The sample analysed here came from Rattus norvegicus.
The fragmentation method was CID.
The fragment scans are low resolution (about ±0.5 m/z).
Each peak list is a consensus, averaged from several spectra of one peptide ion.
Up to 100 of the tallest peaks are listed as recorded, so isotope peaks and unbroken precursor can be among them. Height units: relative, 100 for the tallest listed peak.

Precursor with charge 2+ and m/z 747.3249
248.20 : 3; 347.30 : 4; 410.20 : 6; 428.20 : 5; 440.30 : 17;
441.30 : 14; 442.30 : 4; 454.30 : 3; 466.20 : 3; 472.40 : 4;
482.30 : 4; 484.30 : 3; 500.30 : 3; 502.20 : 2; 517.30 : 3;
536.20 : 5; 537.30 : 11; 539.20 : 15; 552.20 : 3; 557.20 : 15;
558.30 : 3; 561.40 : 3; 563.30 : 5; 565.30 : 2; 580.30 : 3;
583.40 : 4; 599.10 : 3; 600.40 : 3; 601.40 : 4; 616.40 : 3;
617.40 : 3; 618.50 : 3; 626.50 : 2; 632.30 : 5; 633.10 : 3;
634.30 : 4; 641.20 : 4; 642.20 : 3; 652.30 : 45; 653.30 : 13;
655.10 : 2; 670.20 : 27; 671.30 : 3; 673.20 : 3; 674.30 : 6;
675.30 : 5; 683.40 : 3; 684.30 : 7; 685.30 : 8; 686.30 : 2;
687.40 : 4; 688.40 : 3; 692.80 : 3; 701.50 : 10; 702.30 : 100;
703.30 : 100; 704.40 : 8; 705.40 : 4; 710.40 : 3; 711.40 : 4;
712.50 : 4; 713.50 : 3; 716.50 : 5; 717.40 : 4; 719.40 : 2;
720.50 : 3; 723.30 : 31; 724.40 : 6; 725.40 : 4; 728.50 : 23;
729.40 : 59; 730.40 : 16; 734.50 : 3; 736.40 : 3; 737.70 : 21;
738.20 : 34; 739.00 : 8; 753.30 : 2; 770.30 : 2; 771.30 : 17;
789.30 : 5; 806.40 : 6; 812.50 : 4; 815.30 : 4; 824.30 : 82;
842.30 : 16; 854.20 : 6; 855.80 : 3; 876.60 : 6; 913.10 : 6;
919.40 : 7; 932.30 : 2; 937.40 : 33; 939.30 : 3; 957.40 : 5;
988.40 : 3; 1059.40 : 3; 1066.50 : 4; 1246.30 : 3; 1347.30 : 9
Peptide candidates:
  Q(-17.03)TNTELTADC(+57.02)ETK (confidence 99%)
Formula: C59H96N16O27S
Monoisotopic mass: 1492.6352 Da
Intensity explained: 39%
Bond coverage: 7 of 12
From protein: T-kininogen 2 (P08932)
Order taken from the database: Q1-T4, C10-E11, T12-K13
Assignments: y2 (248.20), y4 (537.30), y5 (652.30), y6 (723.30), y7 (824.30), y8 (937.40), y9 (1066.50), b4 (428.20), b5 (557.20), b6 (670.20), b7 (771.30), b8 (842.30), b9 (957.40), y5-H2O (634.30), y7-H2O (806.40), y8-H2O (919.40), b4-H2O (410.20), b5-H2O (539.20), b7-H2O (753.30), b9-H2O (939.30), p-H2O++ (738.20), b5 M+1 (558.30), y5 M+1 (653.30), b6 M+1 (671.30), y6 M+1 (724.40)